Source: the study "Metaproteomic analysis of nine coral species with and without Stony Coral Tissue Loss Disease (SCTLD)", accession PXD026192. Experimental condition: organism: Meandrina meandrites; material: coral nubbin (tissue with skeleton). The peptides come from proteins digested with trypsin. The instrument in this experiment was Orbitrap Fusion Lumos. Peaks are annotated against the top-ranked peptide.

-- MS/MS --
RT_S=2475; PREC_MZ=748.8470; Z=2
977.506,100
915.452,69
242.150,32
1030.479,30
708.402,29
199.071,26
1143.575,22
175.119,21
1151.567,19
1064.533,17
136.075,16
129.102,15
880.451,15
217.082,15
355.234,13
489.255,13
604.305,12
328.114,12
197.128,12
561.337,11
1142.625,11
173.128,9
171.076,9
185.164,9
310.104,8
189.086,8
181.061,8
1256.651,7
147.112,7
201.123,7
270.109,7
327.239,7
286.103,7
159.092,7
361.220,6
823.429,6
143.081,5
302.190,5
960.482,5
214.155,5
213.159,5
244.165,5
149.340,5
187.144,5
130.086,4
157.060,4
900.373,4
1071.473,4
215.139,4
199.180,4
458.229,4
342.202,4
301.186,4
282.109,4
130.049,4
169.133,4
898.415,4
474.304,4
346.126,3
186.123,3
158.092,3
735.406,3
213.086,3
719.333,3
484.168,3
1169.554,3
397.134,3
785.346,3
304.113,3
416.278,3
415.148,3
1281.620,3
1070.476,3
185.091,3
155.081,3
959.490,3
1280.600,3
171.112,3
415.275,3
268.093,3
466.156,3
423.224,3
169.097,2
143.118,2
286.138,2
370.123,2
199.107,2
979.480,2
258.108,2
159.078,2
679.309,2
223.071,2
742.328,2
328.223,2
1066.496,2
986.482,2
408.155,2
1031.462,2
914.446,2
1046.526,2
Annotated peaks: 158.092: y1-NH3; 175.119: y1; 189.086: a2; 199.071: b2-H2O; 217.082: b2; 270.109: int. PGD; 286.103: int. SES-H2O; 304.113: int. SES; 328.114: b3-H2O; 346.126: b3; 361.220: y3; 415.148: b4-H2O; 474.304: y4; 489.255: y9^2; 561.337: y5; 708.402: y6; 823.429: y7; 880.451: y8; 959.490: y9-H2O; 960.482: y9-NH3; 977.506: y9; 1046.526: y10-H2O; 1064.533: y10; 1151.567: y11; 1280.600: y12
Candidates:
- ESESSPGDFSLSVR [99%]
Chemical formula: C62H97N17O26 | Monoisotopic mass: 1495.6791 Da | Precursor mass error: +0.3 ppm | Matched intensity: 41% | Cleavages seen: 11 of 13 | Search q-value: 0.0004 | Neutral mass: 1495.679 Da